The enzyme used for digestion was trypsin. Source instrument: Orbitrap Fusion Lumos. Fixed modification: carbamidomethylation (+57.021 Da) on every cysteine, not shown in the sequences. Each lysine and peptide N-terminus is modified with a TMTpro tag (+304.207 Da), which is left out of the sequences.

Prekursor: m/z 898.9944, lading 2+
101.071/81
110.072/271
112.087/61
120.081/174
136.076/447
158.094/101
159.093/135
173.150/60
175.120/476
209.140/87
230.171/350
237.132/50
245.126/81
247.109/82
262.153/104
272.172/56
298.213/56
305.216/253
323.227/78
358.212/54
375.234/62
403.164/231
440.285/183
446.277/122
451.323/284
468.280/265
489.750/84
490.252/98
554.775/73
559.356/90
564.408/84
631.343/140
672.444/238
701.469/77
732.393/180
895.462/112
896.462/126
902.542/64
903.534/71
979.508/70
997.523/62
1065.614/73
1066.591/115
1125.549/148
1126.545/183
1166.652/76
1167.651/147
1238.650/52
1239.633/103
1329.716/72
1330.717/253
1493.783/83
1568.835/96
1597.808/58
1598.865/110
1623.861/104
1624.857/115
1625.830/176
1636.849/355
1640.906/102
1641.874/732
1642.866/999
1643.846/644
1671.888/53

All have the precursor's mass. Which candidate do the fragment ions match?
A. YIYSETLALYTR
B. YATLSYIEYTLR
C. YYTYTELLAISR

C (YYTYTELLAISR).

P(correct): 0.99
Peak labels: 175.12 is y(1) | 262.15 is y(2) | 375.23 is y(3) | 446.28 is y(4) | 559.36 is y(5) | 672.44 is y(6) | 902.54 is y(8) | 1065.61 is y(9) | 1166.65 is y(10) | 1329.72 is y(11) | 468.28 is b(1) | 631.34 is b(2) | 732.39 is b(3) | 895.46 is b(4) | 1125.55 is b(6) | 1238.65 is b(7) | 158.09 is y(1)-NH3 | 245.13 is y(2)-NH3 | 358.21 is y(3)-NH3 | 440.29 is a(1) | 298.21 is int(LLA) | 112.09 is imm. R-NH3 | 136.08 is imm. Y | 305.22 is cleaved tag | 896.46 is b(4) isotope | 1126.55 is b(6) isotope